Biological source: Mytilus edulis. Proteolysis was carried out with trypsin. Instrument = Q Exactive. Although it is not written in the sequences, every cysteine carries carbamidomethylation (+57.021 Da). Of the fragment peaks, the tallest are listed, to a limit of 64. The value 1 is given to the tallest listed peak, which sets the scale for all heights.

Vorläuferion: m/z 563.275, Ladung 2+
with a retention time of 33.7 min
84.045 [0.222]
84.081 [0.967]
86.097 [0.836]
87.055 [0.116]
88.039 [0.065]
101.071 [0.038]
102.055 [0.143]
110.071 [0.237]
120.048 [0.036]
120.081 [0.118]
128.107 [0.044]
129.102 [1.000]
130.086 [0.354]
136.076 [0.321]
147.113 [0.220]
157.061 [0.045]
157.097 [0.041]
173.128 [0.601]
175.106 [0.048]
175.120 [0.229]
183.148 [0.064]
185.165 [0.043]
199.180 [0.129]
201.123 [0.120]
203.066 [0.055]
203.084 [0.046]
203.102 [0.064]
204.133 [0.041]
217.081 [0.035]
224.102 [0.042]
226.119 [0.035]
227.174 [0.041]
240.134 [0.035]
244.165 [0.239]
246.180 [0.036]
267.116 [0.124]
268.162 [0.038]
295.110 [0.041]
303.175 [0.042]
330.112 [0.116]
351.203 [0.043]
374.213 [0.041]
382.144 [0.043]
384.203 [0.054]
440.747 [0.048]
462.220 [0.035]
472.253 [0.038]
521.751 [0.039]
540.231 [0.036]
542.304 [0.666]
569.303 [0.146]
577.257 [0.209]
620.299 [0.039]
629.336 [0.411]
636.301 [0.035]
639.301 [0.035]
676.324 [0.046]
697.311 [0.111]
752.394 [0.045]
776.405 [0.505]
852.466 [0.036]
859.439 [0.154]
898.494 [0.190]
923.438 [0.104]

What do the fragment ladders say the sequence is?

A neutral mass of 1124.535 Da follows from the precursor at m/z 563.275 with charge 2+.

Start at 19.018 (water plus a proton) and follow the y series from the C-terminus:
y1 175.120: +156.102 = R
y 303.175: +128.055 = tentatively Q, or A + G, order unknown
y 374.213: +71.038 = A
y 542.304: +168.091 = tentatively A + P, order unknown
y 629.336: +87.032 = S
y 776.405: +147.069 = F
y 923.438: +147.033 = M(+15.99)
From the last y ion to the intact peptide (MH+): 202.10 = tentatively T + T

Partial sequence: [202.10]M[+15.9949]FS[168.091]A[128.055]R.

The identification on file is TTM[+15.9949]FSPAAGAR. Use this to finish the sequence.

The gap of 202.10 is TT, calculated 202.095.
The gap of 168.091 is PA, calculated 168.090.
The gap of 128.055 is GA, calculated 128.059.
Its calculated mass is 1124.528 Da, and the precursor gives 1124.535.

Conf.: 0.90
Peak assignments:
mz,ion
175.12,y1
303.18,y3
374.21,y4
542.30,y6
629.34,y7
776.41,y8
923.44,y9
462.22,y9^2+
203.10,b2
859.44,y9-CH4SO
175.11,a2
240.13,internal PAA
382.14,internal M[+15.9949]FS
120.08,immonium F